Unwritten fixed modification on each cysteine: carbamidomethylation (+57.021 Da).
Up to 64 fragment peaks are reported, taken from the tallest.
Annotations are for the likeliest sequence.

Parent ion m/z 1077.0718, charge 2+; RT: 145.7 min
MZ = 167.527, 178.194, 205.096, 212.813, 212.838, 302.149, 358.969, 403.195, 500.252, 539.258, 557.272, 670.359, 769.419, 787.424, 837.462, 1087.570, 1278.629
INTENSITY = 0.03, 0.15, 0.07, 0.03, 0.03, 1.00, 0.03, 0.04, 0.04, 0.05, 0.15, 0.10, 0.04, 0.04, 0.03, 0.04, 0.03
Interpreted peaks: 205.096 is y1+, 302.149 is y2+, 403.195 is y3+, 500.252 is y4+, 557.272 is y5+, 670.359 is y6+, 787.424 is b8+, 539.258 is y5-H2O+, 769.419 is b8-H2O+
Rank 1: EAGLFGLVNNAGVAGIIGPTPW
Reliability: very likely
Mods: none
Molecular formula: C100H153N25O28
Calculated mass: 2152.1317 Da
Precursor mass error: -1.2 ppm
Bonds covered: 7 of 21
Protein: Retinol dehydrogenase 5 (RDH5, Q92781)
Protein positions: 102-123
Organism: Homo sapiens
Order taken from the database: E1-V8, N9-I16

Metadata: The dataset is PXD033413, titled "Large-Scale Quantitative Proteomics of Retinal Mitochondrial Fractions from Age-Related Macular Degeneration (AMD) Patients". The sample analysed here came from Homo sapiens. Sample details: material: retinal pigment epithelium, organelle-enriched fraction; clinical group: early AMD (Minnesota Grading System stage 2). Protein cleavage by trypsin. Spectrometer: Orbitrap Fusion Lumos.